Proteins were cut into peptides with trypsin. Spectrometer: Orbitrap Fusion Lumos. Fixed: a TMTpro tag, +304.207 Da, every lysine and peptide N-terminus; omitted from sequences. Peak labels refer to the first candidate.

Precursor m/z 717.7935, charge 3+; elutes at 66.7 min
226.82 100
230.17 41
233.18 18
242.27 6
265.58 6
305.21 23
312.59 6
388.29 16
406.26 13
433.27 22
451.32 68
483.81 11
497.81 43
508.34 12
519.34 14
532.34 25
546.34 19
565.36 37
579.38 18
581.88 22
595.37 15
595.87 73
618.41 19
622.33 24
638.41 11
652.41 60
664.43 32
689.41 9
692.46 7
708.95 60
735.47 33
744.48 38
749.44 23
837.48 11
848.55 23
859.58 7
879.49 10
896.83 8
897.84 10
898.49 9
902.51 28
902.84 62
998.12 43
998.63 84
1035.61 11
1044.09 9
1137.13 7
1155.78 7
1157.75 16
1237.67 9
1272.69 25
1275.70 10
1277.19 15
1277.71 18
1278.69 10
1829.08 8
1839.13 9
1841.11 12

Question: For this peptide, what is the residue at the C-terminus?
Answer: Lysine, K.

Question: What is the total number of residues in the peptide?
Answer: Residues: 12.

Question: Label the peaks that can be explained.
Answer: [(451.32, "y1"), (565.36, "y2"), (664.43, "y3"), (735.47, "y4"), (848.55, "y5"), (1157.75, "y8"), (579.38, "y8 2+"), (497.81, "b4 2+"), (546.34, "b5 2+"), (595.87, "b6 2+"), (652.41, "b7 2+"), (708.95, "b8 2+"), (744.48, "b9 2+"), (406.26, "a1"), (305.21, "intact tag")]

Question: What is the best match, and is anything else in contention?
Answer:
1. EGKAPVILAVNK (99%)

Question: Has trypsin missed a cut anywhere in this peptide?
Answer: Yes, 1: after K3.